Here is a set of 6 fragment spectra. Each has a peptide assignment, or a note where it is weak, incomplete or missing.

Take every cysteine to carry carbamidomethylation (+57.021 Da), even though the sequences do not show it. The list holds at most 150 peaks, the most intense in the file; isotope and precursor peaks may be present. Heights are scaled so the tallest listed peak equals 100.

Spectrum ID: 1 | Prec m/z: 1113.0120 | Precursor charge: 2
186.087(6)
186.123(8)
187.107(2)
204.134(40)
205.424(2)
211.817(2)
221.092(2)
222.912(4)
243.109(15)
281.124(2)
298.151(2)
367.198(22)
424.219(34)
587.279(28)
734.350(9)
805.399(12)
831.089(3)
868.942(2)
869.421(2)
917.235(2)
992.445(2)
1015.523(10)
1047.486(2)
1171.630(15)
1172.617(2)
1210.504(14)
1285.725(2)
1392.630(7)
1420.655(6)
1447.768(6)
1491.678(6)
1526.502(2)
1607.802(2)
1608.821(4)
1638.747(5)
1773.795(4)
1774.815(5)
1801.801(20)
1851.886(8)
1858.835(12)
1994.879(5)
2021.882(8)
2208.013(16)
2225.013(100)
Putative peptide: ANGMDECYIRPIAFYGYGK
Probability correct: 99%
Not ruled out: none
Chemical formula: C100H145N25O29S2 | Error: +0.6 ppm | Cleavages seen: 14 of 18
Peak assignments:
b(2)	186.087
y(2)-18	186.123
y(2)-17	187.107
y(2)	204.134
int(YG)	221.092
b(3)	243.109
y(3)	367.198
y(4)	424.219
y(5)	587.279
y(6)	734.350
y(7)	805.399
y(14)(2+)	868.942
y(9)	1015.523
y(10)	1171.630
b(10)	1210.504
b(12)	1420.655
y(12)	1447.768
b(13)	1491.678
y(13)	1607.802
b(14)	1638.747
b(15)	1801.801
y(15)	1851.886
b(16)	1858.835
b(17)	2021.882
prec	2225.013

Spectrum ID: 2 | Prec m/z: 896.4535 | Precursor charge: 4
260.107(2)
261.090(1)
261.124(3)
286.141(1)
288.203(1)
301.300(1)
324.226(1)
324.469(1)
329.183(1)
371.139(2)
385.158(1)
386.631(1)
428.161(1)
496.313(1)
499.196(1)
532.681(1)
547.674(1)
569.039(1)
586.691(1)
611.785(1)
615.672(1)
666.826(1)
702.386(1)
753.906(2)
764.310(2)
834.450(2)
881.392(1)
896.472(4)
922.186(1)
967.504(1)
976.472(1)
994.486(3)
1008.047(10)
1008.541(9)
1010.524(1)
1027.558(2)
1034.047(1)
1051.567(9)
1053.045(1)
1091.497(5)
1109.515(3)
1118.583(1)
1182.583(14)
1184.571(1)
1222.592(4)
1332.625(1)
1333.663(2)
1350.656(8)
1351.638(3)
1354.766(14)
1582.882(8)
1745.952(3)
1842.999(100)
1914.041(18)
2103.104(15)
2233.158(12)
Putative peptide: EMQGAGAHVIDIGAMSTAPYLDTIIPVEEEIRR
Probability correct: 90%
Not ruled out: none
Chemical formula: C155H252N42O51S2 | Error: -0.3 ppm | Cleavages seen: 15 of 32
Peak assignments:
int(MQ)	260.107
b(2)	261.090
int(PY)	261.124
int(DIG)	286.141
b(3)-18	371.139
b(4)-18	428.161
b(5)-18	499.196
b(14)-18(2+)	666.826
y(5)	702.386
b(8)-18	764.310
b(9)	881.392
b(10)-18	976.472
b(10)	994.486
y(17)(2+)	1008.047
y(17)(2+) M+1	1008.541
y(8)-17	1010.524
y(8)	1027.558
y(18)(2+)	1051.567
b(11)-18	1091.497
b(11)	1109.515
b(12)	1222.592
b(14)-18	1332.625
b(14)	1350.656
y(11)	1354.766
y(13)	1582.882
y(14)	1745.952
y(15)	1842.999
y(16)	1914.041
y(19)	2233.158

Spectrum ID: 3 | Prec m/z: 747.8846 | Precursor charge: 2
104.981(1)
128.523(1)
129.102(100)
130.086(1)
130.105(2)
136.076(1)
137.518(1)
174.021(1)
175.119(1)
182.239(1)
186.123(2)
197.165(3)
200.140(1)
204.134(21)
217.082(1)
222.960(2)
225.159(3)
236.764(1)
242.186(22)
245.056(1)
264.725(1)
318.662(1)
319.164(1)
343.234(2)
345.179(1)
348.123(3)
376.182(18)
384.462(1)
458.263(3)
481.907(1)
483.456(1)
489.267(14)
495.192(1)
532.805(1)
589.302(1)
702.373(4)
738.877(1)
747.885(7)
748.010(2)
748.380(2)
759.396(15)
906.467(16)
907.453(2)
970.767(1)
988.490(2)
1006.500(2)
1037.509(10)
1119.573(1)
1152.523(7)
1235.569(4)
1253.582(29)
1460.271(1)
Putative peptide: LKTDMFGGGVIGDGK
Probability correct: 99%
Not ruled out: none
Chemical formula: C65H107N17O21S | Error: -0.1 ppm | Cleavages seen: 10 of 14
Peak assignments:
y(1)-18	129.102
y(1)-17	130.086
y(1)-18 M+1	130.105
y(2)-18	186.123
y(2)	204.134
int(TD)	217.082
b(2)-17	225.159
b(2)	242.186
y(3)	319.164
b(3)	343.234
int(KTD)	345.179
int(TDM)	348.123
y(4)	376.182
b(4)	458.263
y(5)	489.267
int(TDMF)	495.192
b(5)	589.302
y(8)	702.373
prec-18(2+)	738.877
prec(2+)	747.885
y(9)	759.396
y(10)	906.467
b(10)-18	988.490
b(10)	1006.500
y(11)	1037.509
b(11)	1119.573
y(12)	1152.523
y(13)-18	1235.569
y(13)	1253.582

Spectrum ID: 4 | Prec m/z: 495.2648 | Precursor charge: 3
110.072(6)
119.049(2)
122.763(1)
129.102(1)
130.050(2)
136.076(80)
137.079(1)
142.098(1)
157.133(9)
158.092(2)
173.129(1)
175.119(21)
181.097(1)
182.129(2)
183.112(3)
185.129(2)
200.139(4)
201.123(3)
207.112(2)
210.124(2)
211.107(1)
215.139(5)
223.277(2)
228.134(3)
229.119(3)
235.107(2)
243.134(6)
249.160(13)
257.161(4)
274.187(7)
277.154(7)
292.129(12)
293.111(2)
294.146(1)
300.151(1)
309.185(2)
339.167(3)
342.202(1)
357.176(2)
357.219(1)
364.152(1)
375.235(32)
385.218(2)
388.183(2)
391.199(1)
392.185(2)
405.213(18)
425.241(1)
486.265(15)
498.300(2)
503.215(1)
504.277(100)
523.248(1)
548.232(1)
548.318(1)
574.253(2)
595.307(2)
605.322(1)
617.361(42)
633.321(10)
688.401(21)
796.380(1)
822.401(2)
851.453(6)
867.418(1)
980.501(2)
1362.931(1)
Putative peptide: LYQVEYAIETVR
Probability correct: 99%
Not ruled out: none
Chemical formula: C68H106N16O21 | Error: +0.5 ppm | Cleavages seen: 10 of 11
Peak assignments:
immonium Y	136.076
immonium Y M+1	137.079
int(AI-28)	157.133
y(1)-17	158.092
int(TV-28)	173.129
y(1)	175.119
int(TV-18)	183.112
int(AI)	185.129
int(QV-28)	200.139
int(TV)	201.123
int(YA-28)	207.112
int(VE-18)	211.107
int(IE-28)	215.139
int(QV)	228.134
int(VE)	229.119
int(YA)	235.107
int(IE)	243.134
a(2)	249.160
y(2)-17	257.161
y(2)	274.187
b(2)	277.154
int(YQ)	292.129
int(EY)	293.111
y(5)(2+)	309.185
int(QVE-18)	339.167
int(QVE)	357.176
y(3)-18	357.219
int(EYA)	364.152
y(3)	375.235
b(3)-17	388.183
int(YQV)	391.199
b(3)	405.213
b(4)-18	486.265
b(4)	504.277
y(10)-18(2+)	595.307
y(5)	617.361
b(5)	633.321
y(6)	688.401
b(6)	796.380
y(7)	851.453
b(7)	867.418
b(8)	980.501

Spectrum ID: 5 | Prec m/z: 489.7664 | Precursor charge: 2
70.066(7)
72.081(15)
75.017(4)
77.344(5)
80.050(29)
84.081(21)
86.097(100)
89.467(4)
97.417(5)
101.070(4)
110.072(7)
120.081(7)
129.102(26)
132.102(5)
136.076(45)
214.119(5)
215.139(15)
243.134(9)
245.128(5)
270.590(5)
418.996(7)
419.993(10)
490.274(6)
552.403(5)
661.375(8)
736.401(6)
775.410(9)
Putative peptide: LEGAFGSLGK
Probability correct: 60%
Not ruled out: none
Peak assignments:
immonium K-17	84.081
immonium L/I	86.097
immonium F	120.081
y(1)-18	129.102
a(2)	215.139
b(2)	243.134
y(7)-18	661.375
y(8)	736.401
b(8)	775.410

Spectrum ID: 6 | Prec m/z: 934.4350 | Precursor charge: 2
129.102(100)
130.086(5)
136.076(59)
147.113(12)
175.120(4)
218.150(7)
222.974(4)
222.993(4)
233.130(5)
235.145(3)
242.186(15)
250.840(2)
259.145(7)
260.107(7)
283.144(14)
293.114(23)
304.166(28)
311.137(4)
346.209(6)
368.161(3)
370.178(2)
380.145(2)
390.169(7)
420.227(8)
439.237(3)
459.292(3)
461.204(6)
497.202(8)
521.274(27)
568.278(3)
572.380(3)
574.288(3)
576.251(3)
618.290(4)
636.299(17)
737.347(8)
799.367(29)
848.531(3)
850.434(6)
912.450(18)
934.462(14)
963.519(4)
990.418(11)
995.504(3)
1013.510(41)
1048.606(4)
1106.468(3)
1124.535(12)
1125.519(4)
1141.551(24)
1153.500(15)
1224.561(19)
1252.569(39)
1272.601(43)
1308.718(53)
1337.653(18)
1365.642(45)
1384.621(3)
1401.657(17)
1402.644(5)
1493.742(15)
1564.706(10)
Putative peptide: VGFYEMQTLYDTCLK
Probability correct: 99%
Not ruled out: none
Chemical formula: C84H126N18O26S2 | Error: +1.2 ppm | Cleavages seen: 10 of 14
Peak assignments:
a(2)	129.102
y(1)-17	130.086
immonium Y	136.076
y(1)	147.113
y(2)-18	242.186
int(MQ)	260.107
int(FY-28)	283.144
int(YE)	293.114
b(3)	304.166
int(FY)	311.137
int(GFY)	368.161
int(YDT)	380.145
y(3)	420.227
int(GFYE)	497.202
y(4)	521.274
y(5)-18	618.290
y(5)	636.299
y(6)	799.367
y(7)	912.450
y(8)	1013.510
y(9)-17	1124.535
y(9)	1141.551
y(10)	1272.601
y(11)-17	1384.621
y(12)	1564.706

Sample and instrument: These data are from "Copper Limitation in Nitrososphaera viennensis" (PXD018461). The sample was taken from Nitrososphaera viennensis EN76. For digestion, trypsin was used. Instrument = Q Exactive Plus. These are deconvoluted peaks, so an ion of higher charge, the precursor included, can appear at its 1+ m/z.